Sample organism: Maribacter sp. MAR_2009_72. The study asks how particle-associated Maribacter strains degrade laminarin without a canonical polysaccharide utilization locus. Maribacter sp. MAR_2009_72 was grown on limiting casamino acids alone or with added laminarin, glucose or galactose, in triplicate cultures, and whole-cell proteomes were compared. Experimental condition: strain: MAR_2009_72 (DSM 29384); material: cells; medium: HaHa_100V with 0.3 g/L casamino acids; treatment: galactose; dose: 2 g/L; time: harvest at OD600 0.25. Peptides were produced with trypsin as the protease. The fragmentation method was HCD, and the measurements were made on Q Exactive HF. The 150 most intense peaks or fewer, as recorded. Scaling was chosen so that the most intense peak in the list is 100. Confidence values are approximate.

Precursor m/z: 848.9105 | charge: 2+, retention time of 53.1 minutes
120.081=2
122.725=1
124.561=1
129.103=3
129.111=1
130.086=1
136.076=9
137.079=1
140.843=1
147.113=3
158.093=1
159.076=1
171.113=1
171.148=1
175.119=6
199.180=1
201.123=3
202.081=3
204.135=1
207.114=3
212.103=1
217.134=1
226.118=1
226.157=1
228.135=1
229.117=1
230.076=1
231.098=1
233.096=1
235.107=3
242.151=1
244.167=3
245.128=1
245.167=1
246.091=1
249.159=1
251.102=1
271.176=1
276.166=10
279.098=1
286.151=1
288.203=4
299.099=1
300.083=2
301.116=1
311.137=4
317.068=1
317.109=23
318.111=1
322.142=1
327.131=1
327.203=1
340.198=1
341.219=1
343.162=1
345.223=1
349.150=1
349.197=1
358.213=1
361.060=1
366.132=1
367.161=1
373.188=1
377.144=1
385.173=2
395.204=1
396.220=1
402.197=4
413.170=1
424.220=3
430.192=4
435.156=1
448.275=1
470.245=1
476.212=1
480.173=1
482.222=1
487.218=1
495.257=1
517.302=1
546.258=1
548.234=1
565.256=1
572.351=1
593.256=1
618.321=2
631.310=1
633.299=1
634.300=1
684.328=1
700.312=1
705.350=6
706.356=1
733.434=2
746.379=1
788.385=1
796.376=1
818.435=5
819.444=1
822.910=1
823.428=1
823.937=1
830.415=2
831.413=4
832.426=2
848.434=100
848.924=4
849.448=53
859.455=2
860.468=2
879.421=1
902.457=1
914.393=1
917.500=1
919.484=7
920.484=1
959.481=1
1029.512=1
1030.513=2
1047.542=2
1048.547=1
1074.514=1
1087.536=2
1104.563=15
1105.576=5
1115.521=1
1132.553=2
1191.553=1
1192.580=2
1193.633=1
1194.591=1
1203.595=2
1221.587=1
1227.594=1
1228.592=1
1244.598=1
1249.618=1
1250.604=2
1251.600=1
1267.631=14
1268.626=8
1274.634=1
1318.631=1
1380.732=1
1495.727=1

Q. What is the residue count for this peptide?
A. 15 residues long.

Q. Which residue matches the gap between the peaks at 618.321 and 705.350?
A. The spacing comes out at 87.029. That corresponds to serine (S), residue mass 87.032.

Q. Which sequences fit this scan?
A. SNDIYGQTLSNLDTR 99%

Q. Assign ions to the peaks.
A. y1 (175.119), y2 (276.166), y5 (618.321), y6 (705.350), y7 (818.435), y8 (919.484), y9 (1047.542), y10 (1104.563), y11 (1267.631), y13 (1495.727), b2 (202.081), b3 (317.109), b4 (430.192), b5 (593.256), y1-NH3 (158.093), y8-NH3 (902.457), y9-NH3 (1030.513), y10-NH3 (1087.536), y11-H2O (1249.618), y11-NH3 (1250.604), b3-H2O (299.099), b3-NH3 (300.083), b4-NH3 (413.170), a4 (402.197), LS internal (201.123), NL internal (228.135), DI internal (229.117), ND internal (230.076), NDI internal (343.162), YGQ internal (349.150), imm(Y) (136.076), imm(Y) isotope (137.079), b3 isotope (318.111), y6 isotope (706.356), y7 isotope (819.444), y8 isotope (920.484), y9 isotope (1048.547), y10 isotope (1105.576), y11-NH3 isotope (1251.600), y11 isotope (1268.626)

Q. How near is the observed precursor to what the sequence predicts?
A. By calculation the m/z is 848.9105, which means an error of 0.0 ppm.